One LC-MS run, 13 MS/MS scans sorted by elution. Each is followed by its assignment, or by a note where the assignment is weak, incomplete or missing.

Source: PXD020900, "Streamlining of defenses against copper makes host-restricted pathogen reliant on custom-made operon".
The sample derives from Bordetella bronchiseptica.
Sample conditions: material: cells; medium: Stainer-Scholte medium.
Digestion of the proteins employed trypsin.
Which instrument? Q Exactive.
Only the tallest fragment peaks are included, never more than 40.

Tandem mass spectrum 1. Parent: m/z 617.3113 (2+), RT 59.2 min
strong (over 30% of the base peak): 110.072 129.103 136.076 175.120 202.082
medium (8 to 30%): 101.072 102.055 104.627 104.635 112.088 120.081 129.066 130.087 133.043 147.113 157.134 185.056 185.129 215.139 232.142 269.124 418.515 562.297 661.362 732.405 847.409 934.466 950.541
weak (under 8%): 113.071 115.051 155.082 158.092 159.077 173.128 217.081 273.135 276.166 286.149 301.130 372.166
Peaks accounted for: none made
First choice: unidentified

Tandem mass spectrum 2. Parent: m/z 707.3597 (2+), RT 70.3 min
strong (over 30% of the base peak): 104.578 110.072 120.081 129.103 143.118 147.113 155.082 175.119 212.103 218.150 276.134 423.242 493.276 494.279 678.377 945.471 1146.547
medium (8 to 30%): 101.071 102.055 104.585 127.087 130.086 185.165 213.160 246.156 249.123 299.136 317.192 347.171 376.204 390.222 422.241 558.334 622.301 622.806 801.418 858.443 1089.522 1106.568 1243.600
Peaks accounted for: none made
First choice: no reliable match

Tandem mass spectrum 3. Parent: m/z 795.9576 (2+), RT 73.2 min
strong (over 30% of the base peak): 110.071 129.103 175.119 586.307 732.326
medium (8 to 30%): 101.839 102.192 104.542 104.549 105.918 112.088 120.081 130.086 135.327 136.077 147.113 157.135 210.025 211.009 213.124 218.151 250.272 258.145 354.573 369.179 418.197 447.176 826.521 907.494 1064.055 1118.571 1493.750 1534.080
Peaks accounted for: none made
First choice: no reliable match

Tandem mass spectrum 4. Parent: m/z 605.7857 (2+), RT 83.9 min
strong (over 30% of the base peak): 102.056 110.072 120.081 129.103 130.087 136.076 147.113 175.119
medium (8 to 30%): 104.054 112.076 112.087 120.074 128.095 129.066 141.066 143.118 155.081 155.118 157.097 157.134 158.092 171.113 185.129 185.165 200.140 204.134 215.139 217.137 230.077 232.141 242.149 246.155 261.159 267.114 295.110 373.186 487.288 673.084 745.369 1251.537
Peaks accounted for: none made
First choice: not identified

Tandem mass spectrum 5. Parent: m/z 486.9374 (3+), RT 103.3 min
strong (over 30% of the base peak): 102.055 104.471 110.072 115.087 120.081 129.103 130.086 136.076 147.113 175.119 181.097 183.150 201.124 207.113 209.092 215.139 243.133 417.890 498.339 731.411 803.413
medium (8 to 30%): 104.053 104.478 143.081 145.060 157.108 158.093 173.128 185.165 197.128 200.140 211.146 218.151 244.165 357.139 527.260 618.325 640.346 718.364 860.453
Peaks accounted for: none made
First choice: no reliable match

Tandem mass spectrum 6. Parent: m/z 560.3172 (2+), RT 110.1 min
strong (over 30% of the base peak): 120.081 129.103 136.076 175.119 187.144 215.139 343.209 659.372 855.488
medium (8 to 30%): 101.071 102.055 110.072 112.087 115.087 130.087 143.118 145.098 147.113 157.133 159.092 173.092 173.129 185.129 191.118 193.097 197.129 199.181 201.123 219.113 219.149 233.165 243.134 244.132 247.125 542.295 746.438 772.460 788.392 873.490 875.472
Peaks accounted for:
- 247.125: y2
- 659.372: b7
- 772.460: b8
- 873.490: b9
- 542.295: b6-H2O
- 855.488: b9-H2O
First choice: KTTGATVLTLD
P(correct): 80%
Runners-up: none close

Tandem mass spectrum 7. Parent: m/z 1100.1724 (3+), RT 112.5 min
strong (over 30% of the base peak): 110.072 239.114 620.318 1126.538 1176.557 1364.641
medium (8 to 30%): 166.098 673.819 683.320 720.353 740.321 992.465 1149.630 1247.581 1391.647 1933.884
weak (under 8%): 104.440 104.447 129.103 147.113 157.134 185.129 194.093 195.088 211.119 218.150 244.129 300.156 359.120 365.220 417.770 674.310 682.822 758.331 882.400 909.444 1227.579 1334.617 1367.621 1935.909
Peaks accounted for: none made
First choice: unassigned

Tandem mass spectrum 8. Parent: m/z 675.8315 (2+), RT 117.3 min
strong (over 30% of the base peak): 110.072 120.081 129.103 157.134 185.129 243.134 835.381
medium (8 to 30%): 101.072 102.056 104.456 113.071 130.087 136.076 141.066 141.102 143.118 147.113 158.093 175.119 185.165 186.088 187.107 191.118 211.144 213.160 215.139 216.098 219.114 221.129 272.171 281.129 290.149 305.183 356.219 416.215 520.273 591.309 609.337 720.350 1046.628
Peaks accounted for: none made
First choice: no confident match

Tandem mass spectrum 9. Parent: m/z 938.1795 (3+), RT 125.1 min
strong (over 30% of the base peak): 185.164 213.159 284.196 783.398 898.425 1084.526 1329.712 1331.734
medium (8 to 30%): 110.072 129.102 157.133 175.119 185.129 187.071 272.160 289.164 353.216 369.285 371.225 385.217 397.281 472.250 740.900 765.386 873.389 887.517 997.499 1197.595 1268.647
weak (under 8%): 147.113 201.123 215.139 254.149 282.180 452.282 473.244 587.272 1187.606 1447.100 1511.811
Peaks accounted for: none made
First choice: not identified

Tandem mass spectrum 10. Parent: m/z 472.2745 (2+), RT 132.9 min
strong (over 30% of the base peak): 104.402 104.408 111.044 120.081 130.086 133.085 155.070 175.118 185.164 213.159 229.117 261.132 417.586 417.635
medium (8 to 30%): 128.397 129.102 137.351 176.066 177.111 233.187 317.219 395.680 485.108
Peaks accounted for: none made
First choice: unassigned

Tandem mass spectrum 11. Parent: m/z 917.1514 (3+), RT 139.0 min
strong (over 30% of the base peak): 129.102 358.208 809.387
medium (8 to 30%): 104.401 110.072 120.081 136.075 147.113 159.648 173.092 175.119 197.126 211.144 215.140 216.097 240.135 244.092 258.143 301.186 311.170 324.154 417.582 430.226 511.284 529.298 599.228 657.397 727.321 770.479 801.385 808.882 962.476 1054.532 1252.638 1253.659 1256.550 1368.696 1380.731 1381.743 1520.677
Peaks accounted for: none made
First choice: not identified

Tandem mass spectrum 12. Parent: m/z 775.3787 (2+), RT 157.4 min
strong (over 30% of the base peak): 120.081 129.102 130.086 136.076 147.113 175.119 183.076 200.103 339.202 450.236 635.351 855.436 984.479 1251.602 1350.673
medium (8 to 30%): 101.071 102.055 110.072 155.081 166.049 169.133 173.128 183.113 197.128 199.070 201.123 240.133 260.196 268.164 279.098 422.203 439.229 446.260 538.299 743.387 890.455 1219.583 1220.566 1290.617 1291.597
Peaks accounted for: none made
First choice: no confident match

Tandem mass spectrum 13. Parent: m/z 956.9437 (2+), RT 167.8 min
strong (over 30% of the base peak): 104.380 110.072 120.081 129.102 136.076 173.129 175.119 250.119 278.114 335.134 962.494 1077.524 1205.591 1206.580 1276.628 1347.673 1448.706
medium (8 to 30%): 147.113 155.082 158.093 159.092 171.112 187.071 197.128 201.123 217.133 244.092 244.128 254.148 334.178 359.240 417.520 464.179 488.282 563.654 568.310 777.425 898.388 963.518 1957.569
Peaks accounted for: none made
First choice: unidentified
Seems to contain ions of: NYGETAAQDGQAAFEALR/2 at m/z 956.44, with y1 175.119, b2 278.114, b3 335.134, y3 359.240, b4 464.179, y4 488.282, y7 777.425, y11 1205.591, y12 1276.628, y13 1347.673, y14 1448.706